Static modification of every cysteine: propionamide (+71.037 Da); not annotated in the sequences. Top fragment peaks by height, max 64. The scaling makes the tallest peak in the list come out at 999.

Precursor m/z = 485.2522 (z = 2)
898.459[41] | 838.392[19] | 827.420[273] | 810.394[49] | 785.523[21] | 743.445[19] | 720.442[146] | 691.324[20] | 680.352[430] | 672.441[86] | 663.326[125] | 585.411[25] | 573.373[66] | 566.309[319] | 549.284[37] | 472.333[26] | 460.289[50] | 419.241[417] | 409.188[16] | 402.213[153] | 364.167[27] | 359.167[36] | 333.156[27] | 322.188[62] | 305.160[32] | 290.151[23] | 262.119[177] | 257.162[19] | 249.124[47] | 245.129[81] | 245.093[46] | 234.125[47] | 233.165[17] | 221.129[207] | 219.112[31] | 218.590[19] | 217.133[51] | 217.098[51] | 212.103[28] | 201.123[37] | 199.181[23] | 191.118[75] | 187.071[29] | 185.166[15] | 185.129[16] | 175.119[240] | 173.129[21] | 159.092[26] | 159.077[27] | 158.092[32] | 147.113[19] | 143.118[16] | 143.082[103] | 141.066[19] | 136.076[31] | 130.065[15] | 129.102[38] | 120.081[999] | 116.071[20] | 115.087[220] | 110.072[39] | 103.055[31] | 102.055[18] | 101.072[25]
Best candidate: AAFNFPFR, probability 99%
PTMs: none
Theoretical neutral mass: 968.4868 Da
Precursor mass error: +3.1 ppm
Share of listed intensity explained: 74%
Cleavages seen: 7 of 7
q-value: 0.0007
Order not shown by the fragments: none
Marked peaks: 120.081 imm(F), 680.352 y5+, 419.241 y3+, 566.309 y4+, 827.420 y6+, 175.119 y1+, 115.087 a2+, 262.119 internal FN, 402.213 y3-NH3+, 663.326 y5-NH3+, 143.082 b2+, 245.129 internal FP, 191.118 internal AF-CO, 322.188 y2+, 217.133 internal FP-CO, 810.394 y6-NH3+, 234.125 internal FN-CO, 898.459 y7+, 549.284 y4-NH3+, 158.092 y1-NH3+, 305.160 y2-NH3+, 219.112 internal AF, 333.156 internal AFN, 290.151 b3+, 409.188 internal FNF

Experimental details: Proteins were subjected to digestion with trypsin. Instrument used: Q Exactive.